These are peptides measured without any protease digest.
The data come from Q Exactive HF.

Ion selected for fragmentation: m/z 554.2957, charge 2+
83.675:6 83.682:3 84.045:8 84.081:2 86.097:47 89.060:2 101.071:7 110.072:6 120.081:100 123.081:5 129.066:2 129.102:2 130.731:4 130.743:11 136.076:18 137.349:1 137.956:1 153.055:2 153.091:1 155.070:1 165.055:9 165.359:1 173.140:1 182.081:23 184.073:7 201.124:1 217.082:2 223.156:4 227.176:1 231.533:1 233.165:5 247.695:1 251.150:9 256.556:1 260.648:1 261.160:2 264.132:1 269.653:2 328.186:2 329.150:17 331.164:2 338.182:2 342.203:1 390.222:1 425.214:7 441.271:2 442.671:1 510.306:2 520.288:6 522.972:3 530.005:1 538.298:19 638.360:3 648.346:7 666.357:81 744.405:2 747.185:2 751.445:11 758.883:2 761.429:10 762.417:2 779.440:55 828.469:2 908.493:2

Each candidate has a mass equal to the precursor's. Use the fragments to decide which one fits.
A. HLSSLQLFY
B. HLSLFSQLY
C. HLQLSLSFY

Chosen: A (HLSSLQLFY). Count the b and y ions that match: 10 for A, 3 for B and 5 for C.

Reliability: secure, 99%
Ions assigned: 120.081 imm. F, 666.357 b6, 779.440 b7, 86.097 imm. L/I, 182.081 y1, 538.298 b5, 136.076 imm. Y, 329.150 y2, 751.445 a7, 761.429 b7-H2O, 251.150 b2, 84.045 imm. Q-NH3, 101.071 imm. Q, 648.346 b6-H2O, 425.214 b4, 520.288 b5-H2O, 110.072 imm. H, 233.165 LF-CO internal, 223.156 a2, 638.360 a6, 269.653 b5 2+, 908.493 b8-H2O, 762.417 b7-NH3, 510.306 a5, 338.182 b3, 261.160 LF internal, 390.222 b7 2+, 260.648 b5-H2O 2+, 201.124 LS internal